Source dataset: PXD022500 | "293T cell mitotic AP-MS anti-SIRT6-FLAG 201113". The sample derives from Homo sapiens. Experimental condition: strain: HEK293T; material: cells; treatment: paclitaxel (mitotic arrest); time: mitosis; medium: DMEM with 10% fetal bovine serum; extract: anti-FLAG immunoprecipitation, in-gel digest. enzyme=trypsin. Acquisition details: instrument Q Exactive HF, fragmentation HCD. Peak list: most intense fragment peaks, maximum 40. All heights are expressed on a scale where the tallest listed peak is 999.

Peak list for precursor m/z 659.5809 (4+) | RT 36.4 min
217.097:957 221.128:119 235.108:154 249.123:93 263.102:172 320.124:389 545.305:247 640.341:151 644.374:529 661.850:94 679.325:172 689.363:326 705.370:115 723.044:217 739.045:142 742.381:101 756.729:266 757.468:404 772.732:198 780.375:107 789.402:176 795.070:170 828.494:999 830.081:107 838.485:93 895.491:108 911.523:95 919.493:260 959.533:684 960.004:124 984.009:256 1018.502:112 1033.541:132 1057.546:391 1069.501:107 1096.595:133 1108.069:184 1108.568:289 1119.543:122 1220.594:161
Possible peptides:
1. [Carbamidomethyl]-FDTTFESARPTQTHMALVQLER, probability 0.60
2. FD[Carbamidomethyl]TTFESARPTQTHMALVQLER, probability 0.25
Species: Homo sapiens
Measured neutral mass: 2634.294 Da
Annotated peaks (first sequence):
  221.13 int. TF-CO
  249.12 int. TF
  320.12 b2
  545.31 y4
  644.37 y5
  705.37 y18³⁺
  739.05 y19³⁺
  772.73 y20³⁺
  828.49 y7
  919.49 y16²⁺
  959.53 y8
  984.01 y17²⁺
  1057.55 y18²⁺
  1096.60 y9
  1108.07 y19²⁺
  1108.57 y19²⁺ iso1